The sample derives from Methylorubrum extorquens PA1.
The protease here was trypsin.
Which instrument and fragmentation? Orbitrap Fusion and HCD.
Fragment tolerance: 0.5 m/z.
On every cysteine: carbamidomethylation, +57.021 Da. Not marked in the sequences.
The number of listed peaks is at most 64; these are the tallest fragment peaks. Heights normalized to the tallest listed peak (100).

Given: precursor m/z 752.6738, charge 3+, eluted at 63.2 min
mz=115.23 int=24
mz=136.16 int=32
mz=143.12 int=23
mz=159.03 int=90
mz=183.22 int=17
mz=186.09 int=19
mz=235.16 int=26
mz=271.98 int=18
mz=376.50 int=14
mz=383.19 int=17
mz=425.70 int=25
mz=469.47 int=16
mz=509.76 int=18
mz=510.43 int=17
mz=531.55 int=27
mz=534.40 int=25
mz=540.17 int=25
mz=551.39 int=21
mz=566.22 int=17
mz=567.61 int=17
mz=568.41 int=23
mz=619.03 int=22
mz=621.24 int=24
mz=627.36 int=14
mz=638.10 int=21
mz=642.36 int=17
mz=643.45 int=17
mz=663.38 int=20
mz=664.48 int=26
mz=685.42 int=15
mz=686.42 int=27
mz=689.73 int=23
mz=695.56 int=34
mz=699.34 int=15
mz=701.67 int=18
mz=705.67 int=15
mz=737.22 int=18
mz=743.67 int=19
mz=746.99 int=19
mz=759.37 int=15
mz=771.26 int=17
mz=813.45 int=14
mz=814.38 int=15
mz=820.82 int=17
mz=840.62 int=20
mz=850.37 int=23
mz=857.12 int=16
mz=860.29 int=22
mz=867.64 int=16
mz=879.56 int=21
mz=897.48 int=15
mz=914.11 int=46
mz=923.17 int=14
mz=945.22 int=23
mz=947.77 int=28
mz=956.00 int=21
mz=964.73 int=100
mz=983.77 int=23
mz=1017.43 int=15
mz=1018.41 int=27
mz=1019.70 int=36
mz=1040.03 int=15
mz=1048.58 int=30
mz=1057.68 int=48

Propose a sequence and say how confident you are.
[Carbamyl]-VWTNCYHAYPAHAAFGGYK - strong, 85%

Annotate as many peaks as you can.
642.36 y6, 850.37 y8, 1018.41 y10, 509.76 y10^2, 695.56 y13^2, 857.12 y15^2, 914.11 y16^2, 964.73 y17^2, 1057.68 y18^2, 143.12 b1, 136.16 imm. Y, 159.03 imm. W

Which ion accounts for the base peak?
The peak at m/z 964.73 is y17^2: the last 17 residues (TNCYHAYPAHAAFGGYK), charge 2+.

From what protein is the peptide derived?
Aldehyde dehydrogenase (aldA, A0A1S1P1Q5), residues 455 to 473.